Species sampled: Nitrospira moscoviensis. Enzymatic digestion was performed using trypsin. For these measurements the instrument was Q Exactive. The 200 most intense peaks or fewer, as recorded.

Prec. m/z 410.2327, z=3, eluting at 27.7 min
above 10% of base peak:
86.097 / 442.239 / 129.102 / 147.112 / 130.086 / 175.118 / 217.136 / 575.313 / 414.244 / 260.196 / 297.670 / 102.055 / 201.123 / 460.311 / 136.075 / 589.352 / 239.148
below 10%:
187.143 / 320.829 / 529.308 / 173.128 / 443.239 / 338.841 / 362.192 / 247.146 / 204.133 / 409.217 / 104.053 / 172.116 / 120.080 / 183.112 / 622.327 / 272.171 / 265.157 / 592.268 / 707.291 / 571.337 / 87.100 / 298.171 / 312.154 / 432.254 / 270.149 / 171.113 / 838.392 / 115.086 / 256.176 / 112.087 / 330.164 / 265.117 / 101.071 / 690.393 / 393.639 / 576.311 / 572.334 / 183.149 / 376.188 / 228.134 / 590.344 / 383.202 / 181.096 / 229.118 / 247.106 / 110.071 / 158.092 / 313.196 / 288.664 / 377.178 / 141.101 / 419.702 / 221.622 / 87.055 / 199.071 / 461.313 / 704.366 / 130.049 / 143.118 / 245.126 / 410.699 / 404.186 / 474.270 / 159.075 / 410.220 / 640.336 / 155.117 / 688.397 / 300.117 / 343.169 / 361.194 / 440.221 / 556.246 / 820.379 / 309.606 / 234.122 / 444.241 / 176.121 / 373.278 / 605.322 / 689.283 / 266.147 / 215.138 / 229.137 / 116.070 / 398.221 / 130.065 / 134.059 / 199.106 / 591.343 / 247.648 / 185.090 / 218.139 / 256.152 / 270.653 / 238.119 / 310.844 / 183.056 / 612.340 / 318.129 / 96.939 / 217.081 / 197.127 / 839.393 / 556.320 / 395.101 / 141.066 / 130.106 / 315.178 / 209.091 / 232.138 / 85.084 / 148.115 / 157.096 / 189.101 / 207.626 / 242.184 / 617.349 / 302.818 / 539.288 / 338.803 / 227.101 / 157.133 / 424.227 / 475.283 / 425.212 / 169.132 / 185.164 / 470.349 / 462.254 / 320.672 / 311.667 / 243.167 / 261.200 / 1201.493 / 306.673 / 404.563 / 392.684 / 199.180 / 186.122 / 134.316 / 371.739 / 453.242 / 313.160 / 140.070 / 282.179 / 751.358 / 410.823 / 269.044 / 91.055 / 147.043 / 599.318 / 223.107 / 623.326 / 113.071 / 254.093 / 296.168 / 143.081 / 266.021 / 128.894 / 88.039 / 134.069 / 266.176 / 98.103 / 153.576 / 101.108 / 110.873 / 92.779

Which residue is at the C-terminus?
Residue: lysine (K).

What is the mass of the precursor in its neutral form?
1227.676 Da, found by subtracting 1.00728 from the m/z and multiplying the difference by 3.

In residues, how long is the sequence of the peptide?
Length: 11 residues.

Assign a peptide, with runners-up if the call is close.
VRGEPTESLLK (very strong)

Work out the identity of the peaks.
86.097 is L/I immonium; 442.239 is b4; 129.102 is y1-H2O; 147.112 is y1; 130.086 is y1-NH3; 414.244 is a4; 260.196 is y2; 102.055 is E immonium; 201.123 is int(SL); 460.311 is y4; 589.352 is y5; 239.148 is b2-NH3; 187.143 is y3++; 173.128 is int(SL-CO); 443.239 is b4 isotope; 120.080 is b2-NH3++; 183.112 is int(SL-H2O); 622.327 is b6-H2O; 571.337 is y5-H2O; 87.100 is L/I immonium isotope; 312.154 is int(ESL-H2O); 270.149 is b5++; 171.113 is int(PT-CO); 838.392 is b8-H2O; 256.176 is b2; 112.087 is R-NH3 immonium; 330.164 is int(ESL); 690.393 is y6; 376.188 is b7-H2O++; 181.096 is int(PT-H2O); 313.196 is b3; 419.702 is b8-H2O++; 221.622 is b4++; 199.071 is int(ES-H2O); 461.313 is y4 isotope; 640.336 is b6; 300.117 is int(TES-H2O); 343.169 is int(RGE); 440.221 is int(RGEP); 444.241 is b4 2nd isotope; 373.278 is y3; 199.106 is int(PT); 270.653 is b5++ isotope; 612.340 is a6; 318.129 is int(TES); 217.081 is int(ES); 839.393 is b8-H2O isotope; 209.091 is int(EP-H2O); 148.115 is y1 isotope; 242.184 is y2-H2O; 539.288 is b5; 227.101 is int(EP); 424.227 is b4-H2O; 425.212 is b4-NH3; 320.672 is b6++; 311.667 is b6-H2O++; 243.167 is y2-NH3; 261.200 is y2 isotope; 404.563 is precursor-NH3+++; 313.160 is int(ESL-H2O) isotope; 623.326 is b6-H2O isotope; 296.168 is b3-NH3; 101.108 is K immonium

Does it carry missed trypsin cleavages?
1, located after R2.

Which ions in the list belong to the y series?
y1, y2, y3, y4, y5 and y6.